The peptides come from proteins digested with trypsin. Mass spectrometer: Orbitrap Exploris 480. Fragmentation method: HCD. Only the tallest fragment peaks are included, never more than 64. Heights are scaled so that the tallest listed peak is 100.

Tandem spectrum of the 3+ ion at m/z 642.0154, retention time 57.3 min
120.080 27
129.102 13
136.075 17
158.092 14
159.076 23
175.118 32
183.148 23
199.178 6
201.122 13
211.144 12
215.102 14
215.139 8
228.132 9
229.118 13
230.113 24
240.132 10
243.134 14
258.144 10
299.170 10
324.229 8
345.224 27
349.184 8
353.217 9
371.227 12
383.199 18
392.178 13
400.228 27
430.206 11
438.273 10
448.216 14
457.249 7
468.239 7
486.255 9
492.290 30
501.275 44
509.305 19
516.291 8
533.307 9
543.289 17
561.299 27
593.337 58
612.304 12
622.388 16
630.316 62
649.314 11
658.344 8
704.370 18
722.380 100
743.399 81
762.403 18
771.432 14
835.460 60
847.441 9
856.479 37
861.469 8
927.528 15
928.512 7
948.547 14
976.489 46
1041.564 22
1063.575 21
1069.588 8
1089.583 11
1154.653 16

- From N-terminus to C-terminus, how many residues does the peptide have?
  The peptide is 16 residues long.

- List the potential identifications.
  1. EKIDYLVDILETFGIR - 99%

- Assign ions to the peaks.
  722.380 (y6), 835.460 (y7), 593.337 (y5), 976.489 (b8), 175.118 (y1), 492.290 (y4), 345.224 (y3), 120.080 (F immonium), 1063.575 (y9), 762.403 (b6), 704.370 (y6-H2O), 136.075 (Y immonium), 215.102 (VD internal), 948.547 (y8), 158.092 (y1-NH3), 243.134 (LE internal), 201.122 (ID-CO internal), 392.178 (IDY internal), 229.118 (ID internal), 371.227 (b3), 649.314 (b5), 1089.583 (b9), 240.132 (b2-H2O), 258.144 (b2), 353.217 (b3-H2O), 486.255 (b4), 215.139 (LE-CO internal), 861.469 (b7), 468.239 (b4-H2O)

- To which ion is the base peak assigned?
  What appears at m/z 722.380 is y6, namely the last 6 residues (ETFGIR), charge 1+.

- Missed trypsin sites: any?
  1; cleavage was missed after K2.

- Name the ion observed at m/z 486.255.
  m/z: 486.255 | Ion: b4 | Description: the first 4 residues (EKID), charge 1+

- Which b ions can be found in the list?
  b2, b3, b4, b5, b6, b7, b8 and b9.